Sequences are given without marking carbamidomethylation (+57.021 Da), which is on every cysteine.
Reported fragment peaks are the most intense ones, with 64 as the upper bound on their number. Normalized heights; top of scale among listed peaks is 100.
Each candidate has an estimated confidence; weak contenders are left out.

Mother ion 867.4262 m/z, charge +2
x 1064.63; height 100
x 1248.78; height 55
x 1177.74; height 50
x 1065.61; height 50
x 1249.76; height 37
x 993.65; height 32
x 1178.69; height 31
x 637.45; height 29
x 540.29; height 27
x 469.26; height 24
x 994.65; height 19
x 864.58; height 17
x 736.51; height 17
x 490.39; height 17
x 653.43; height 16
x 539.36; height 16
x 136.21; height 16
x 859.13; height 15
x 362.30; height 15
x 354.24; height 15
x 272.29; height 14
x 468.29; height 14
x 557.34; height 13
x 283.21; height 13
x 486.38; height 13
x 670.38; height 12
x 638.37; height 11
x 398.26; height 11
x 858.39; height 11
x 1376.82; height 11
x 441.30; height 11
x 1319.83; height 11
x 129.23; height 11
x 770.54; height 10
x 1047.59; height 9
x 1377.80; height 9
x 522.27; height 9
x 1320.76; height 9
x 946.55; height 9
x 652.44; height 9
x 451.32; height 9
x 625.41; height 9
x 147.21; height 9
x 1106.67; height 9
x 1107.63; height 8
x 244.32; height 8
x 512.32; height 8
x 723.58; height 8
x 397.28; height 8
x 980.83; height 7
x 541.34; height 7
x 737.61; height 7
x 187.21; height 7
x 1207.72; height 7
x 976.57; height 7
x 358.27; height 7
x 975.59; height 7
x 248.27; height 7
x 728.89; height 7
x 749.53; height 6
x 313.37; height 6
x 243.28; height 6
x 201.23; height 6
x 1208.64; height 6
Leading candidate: ADGNGAAIAEQVFQNTK (confidence 99%)
PTMs: none
Elemental formula: C73H116N22O27
Precursor mass error: -0.1 ppm
Matched intensity: 79%
Backbone bonds with an ion: 15 of 16
Protein: Guanosine deaminase (GSDA, Q94BU8)
Residues: 163-179
Order not shown by the fragments: A1-D2
Fragment assignments: 129.23: y1-18, 147.21: y1, 187.21: b2, 244.32: b3, 248.27: y2, 358.27: b4, 362.30: y3, 397.28: b5-18, 398.26: b5-17, 468.29: b6-18, 469.26: b6-17, 486.38: b6, 490.39: y4, 539.36: b7-18, 540.29: b7-17, 541.34: b7-17 M+1, 557.34: b7, 637.45: y5, 638.37: y5 M+1, 652.44: b8-18, 653.43: b8-17, 670.38: b8, 723.58: b9-18, 736.51: y6, 737.61: y6 M+1, 858.39: precursor-18^2, 864.58: y7, 975.59: y8-18, 976.57: y8-17, 993.65: y8, 994.65: y8 M+1, 1047.59: y9-17, 1064.63: y9, 1065.61: y9 M+1, 1177.74: y10, 1178.69: y10 M+1, 1248.78: y11, 1249.76: y11 M+1, 1319.83: y12, 1320.76: y12 M+1, 1376.82: y13, 1377.80: y13 M+1

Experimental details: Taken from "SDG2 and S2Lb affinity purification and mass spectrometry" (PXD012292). Sample source (organism): Arabidopsis thaliana. Affinity purification-mass spectrometry was used to identify proteins interacting with the Arabidopsis histone H3K4 methyltransferase SDG2 and the COMPASS-like subunit S2Lb. Immunoprecipitates from myc-SDG2 and S2Lb-GFP expressing seedlings were compared with wild-type seedling controls across biological replicates. Anti-GFP or anti-MYC trap immunoprecipitation from 10-day-old seedlings in modified RIPA buffer; single SDS-PAGE gel slice, in-gel trypsin/LysC digestion; nanoLC C18 100-min gradient on Orbitrap Fusion, HCD MS/MS in ion trap. Experimental condition: material: seedlings; time: 10 days old. Protease for the digest: trypsin. MS used: Orbitrap Fusion. Fragments were measured at unit resolution, so match them within 0.5 m/z.